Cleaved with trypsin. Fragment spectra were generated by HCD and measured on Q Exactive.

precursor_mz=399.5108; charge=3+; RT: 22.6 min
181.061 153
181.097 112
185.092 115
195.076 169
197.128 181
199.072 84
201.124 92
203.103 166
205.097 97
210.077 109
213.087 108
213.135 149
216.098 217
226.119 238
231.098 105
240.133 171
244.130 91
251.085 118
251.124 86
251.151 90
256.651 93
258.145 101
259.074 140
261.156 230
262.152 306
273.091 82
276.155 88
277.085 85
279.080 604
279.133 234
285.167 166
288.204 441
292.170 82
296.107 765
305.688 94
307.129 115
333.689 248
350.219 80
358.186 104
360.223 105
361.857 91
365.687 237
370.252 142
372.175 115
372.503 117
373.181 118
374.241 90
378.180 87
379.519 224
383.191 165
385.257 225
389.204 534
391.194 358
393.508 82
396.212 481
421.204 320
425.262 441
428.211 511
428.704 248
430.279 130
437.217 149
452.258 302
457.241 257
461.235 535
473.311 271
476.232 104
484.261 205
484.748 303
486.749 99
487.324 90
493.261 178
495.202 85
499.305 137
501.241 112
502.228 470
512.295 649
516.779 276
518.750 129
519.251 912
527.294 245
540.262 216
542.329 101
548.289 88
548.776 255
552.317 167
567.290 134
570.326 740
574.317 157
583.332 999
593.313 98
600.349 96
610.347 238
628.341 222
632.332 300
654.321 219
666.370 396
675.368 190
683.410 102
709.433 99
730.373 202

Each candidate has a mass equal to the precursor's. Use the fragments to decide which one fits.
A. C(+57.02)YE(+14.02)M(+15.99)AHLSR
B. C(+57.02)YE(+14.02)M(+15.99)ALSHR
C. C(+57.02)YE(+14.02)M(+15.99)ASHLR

Candidate C: C(+57.02)YE(+14.02)M(+15.99)ASHLR. Looking at matched b and y ions, we get 9 for A, 8 for B and 11 for C.

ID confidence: highly likely
Ions assigned:
213.135,y3++
256.651,y4++
288.204,y2
292.170,y5++
296.107,a2
333.689,y6-CH4SO++
365.687,y6++
378.180,p-CH4SO+++
393.508,p-H2O+++
425.262,y3
428.211,y7-H2O++
428.704,y7-NH3++
437.217,y7++
486.749,y8-CH4SO++
512.295,y4
518.750,y8++
583.332,y5
666.370,y6-CH4SO
730.373,y6